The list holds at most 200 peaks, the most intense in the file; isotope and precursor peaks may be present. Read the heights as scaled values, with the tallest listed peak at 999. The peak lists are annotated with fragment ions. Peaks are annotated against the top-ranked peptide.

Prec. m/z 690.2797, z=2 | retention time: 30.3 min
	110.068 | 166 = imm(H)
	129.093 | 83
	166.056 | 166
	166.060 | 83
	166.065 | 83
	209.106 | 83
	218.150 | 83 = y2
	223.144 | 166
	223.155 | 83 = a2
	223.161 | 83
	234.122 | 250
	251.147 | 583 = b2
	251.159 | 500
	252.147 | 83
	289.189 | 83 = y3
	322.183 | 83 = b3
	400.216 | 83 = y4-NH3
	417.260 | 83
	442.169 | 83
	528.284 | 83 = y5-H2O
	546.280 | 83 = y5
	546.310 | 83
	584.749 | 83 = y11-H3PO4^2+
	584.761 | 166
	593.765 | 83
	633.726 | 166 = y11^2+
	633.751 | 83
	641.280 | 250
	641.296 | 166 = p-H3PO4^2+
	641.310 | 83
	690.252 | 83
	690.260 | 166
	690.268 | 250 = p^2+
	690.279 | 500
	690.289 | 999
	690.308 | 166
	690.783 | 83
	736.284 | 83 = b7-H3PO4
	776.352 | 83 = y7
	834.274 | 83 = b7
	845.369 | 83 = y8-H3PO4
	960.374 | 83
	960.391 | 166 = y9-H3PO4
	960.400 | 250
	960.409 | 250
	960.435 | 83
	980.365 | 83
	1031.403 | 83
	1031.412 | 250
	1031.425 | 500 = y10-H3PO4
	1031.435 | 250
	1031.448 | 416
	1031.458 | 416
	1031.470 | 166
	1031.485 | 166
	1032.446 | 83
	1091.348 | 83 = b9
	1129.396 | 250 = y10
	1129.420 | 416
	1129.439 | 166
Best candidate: LHADS[+79.9663]DDEQAAK (near certain, 99%)
Modifications: phosphorylation on S5; Formula: C52H83N16O26P; Calculated mass: 1378.5402 Da; Intensity explained: 30%; Backbone bonds with an ion: 7 of 11; Protein: BZIP domain-containing protein (CHLRE_10g438850v5, A0A2K3DAD2); Location: 358-369; Protein's organism: Chlamydomonas reinhardtii; Precursor neutral mass: 1378.545 Da; Order taken from the database: D4-S5, E8-Q9, A11-K12

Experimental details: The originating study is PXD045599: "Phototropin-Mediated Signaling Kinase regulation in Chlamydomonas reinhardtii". This one is from Chlamydomonas reinhardtii. Enzymatic digestion was performed using trypsin. The mass spectrometer used for acquisition was TripleTOF 5600.